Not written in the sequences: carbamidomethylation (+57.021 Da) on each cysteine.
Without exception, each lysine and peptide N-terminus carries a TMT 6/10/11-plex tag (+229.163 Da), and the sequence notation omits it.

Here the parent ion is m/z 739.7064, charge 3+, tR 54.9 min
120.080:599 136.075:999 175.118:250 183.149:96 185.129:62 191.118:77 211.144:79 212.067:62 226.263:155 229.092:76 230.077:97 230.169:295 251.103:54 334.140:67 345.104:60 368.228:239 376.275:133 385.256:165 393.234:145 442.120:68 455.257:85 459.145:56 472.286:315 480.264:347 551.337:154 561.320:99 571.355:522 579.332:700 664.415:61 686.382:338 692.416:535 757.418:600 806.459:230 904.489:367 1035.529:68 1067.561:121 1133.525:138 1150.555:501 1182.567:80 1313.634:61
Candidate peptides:
  YSVLNNDDYFADVSPLR (99%)
Mods: only the fixed ones
Precursor mass error: +1.0 ppm
Explained intensity: 91%
Cleavages seen: 14 of 16
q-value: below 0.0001
Protein match: Lysine-rich nucleolar protein 1 (KNOP1, Q1ED39)
Location: 29-45
Species: Homo sapiens
Neutral mass: 2216.097 Da
Order taken from the database: N6-D7, P15-L16
Assignments: 136.075 is imm. Y, 579.332 is b3, 757.418 is y7, 120.080 is imm. F, 692.416 is b4, 571.355 is y5, 1150.555 is b8, 904.489 is y8, 480.264 is b2, 686.382 is y6, 472.286 is y4, 230.169 is intact tag, 175.118 is y1, 368.228 is y3-NH3, 806.459 is b5, 385.256 is y3, 551.337 is a3, 393.234 is b1, 1133.525 is b8-NH3, 561.320 is b3-H2O, 230.077 is internal-ND, 183.149 is internal-PL-CO, 455.257 is y4-NH3, 1182.567 is y10, 211.144 is internal-PL, 229.092 is internal-NN, 1035.529 is b7, 334.140 is internal-FAD, 345.104 is internal-NDD, 459.145 is internal-NNDD

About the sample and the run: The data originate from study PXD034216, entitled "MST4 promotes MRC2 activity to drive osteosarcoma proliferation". organism=Homo sapiens. Digestion protease: trypsin. The peptide ions were fragmented by HCD; the mass spectrometer was Orbitrap Fusion.